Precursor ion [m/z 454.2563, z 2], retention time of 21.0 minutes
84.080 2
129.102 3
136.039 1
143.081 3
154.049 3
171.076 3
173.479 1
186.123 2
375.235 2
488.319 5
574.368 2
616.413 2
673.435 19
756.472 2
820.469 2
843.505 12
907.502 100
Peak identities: 907.50 precursor, 673.44 y6, 488.32 y4, 171.08 b2-CH4SO, 756.47 y7-CH4SO, 84.08 imm K-NH3, 820.47 y7, 375.24 y3, 616.41 y5
Best hit: SM[+15.9949]GKIRTV 99%
PTMs: oxidation on M2
Theoretical neutral mass: 906.4957 Da
Precursor mass error: +2.6 ppm
Cleavages seen: 5 of 7
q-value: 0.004
Protein's organism: Homo sapiens
Neutral mass: 906.498 Da
Residues whose order the peaks leave open: R6-V8

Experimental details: The sample originates from Homo sapiens. Sample conditions: run type: fraction series; strain: SK-N-MC expressing HLA-A*02:01; material: cells; health: Ewing sarcoma; treatment: untreated; extract: HLA class I peptides (bb7.2 immunoprecipitation); fraction: 2. Undigested sample; no protease applied. Instrument of acquisition: Orbitrap Fusion.